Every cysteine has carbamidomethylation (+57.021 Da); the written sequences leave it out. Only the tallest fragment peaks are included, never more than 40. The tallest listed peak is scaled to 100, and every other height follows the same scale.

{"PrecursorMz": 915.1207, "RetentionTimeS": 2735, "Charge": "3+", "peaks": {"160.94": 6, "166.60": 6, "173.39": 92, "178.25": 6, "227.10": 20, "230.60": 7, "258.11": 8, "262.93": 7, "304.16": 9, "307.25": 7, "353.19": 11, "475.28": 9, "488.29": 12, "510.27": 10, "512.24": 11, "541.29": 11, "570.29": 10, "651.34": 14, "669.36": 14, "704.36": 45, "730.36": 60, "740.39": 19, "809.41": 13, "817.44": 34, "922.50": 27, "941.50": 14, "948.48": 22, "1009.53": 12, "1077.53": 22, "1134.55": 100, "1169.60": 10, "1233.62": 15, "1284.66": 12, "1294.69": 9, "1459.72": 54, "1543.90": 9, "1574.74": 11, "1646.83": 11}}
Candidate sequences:
1) EQIAQVASISAADPEVGQ[Deamidated]MISEAIER, probability 0.99
Molecular formula: C115H191N31O44S
Theoretical neutral mass: 2742.3382 Da
Error: +0.8 ppm
Matched intensity: 74%
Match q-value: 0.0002
Taxon: Ferrimicrobium acidiphilum
Precursor neutral mass: 2742.340 Da
Stretches of unproven order: E1-Q2, I3-Q5, S8-A12, P14-E15, S21-E22, A23-I24, E25-R26
Fragment assignments:
| m/z | ion |
|---|---|
| 227.10 | int(PE) |
| 258.11 | b2 |
| 304.16 | y2 |
| 353.19 | b3-H2O |
| 488.29 | y4 |
| 512.24 | int(PEVGQ[Deamidated]) |
| 570.29 | b5 |
| 651.34 | b6-H2O |
| 669.36 | b6 |
| 704.36 | y6 |
| 730.36 | y13^2 |
| 740.39 | b7 |
| 809.41 | b8-H2O |
| 817.44 | y7 |
| 922.50 | b9-H2O |
| 948.48 | y8 |
| 1009.53 | b10-H2O |
| 1077.53 | y9 |
| 1134.55 | y10 |
| 1169.60 | b12 |
| 1233.62 | y11 |
| 1284.66 | b13 |
| 1459.72 | y13 |
| 1574.74 | y14 |

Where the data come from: The sample is from Ferrimicrobium acidiphilum DSM 19497. The peptides result from digestion with trypsin. MS2 spectra: HCD, acquired on Orbitrap Fusion.